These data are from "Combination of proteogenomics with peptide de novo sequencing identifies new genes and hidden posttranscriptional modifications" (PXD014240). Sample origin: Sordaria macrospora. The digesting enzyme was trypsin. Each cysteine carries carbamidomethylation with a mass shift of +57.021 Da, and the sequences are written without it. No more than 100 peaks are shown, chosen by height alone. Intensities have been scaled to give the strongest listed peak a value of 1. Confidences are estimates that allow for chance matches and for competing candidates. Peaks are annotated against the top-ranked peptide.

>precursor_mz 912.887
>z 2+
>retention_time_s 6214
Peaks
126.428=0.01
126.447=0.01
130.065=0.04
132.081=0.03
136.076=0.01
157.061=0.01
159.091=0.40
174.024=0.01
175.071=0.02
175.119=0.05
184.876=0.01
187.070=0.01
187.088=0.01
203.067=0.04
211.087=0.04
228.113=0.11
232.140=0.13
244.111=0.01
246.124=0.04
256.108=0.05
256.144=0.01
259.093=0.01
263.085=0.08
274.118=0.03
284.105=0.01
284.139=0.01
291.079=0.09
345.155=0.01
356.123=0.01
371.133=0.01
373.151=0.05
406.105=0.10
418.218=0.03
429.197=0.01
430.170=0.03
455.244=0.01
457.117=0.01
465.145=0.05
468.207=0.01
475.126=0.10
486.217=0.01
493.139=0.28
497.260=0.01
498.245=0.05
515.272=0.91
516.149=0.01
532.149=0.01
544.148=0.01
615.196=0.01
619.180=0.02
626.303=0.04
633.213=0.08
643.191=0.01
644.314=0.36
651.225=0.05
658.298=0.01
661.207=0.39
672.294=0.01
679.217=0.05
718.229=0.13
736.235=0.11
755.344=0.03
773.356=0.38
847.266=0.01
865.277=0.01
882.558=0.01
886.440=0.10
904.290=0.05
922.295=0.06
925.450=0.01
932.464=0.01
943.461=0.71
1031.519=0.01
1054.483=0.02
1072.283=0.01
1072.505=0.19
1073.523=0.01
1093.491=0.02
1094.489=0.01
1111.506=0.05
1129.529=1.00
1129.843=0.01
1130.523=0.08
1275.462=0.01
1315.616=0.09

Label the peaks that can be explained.
159.091	immonium W
175.071	DS-CO internal
175.119	y1
187.070	GE internal
203.067	DS internal
232.140	y2
246.124	SW-CO internal
256.108	SW-H2O internal
256.144	PW-CO internal
259.093	EE internal
274.118	SW internal
284.139	PW internal
373.151	WGE internal
418.218	y3
429.197	EGLE internal
430.170	WGEG internal
497.260	y4-H2O
498.245	y4-NH3
515.272	y4
626.303	y5-H2O
644.314	y5
755.344	y6-H2O
773.356	y6
886.440	y7
925.450	y8-H2O
943.461	y8
1072.505	y9
1111.506	y10-H2O
1129.529	y10
1130.523	y10 M+1
1315.616	y11

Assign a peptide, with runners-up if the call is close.
CFDSWGEGLEEPWGR
Estimated confidence: 99%

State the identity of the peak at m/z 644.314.
Ion: y5. m/z: 644.314. Corresponds to the last 5 residues (EPWGR), charge 1+.

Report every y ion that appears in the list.
y1, y2, y3, y4, y5, y6, y7, y8, y9, y10 and y11.

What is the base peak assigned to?
m/z: 1129.529 | Ion: y10 | Description: the last 10 residues (GEGLEEPWGR), charge 1+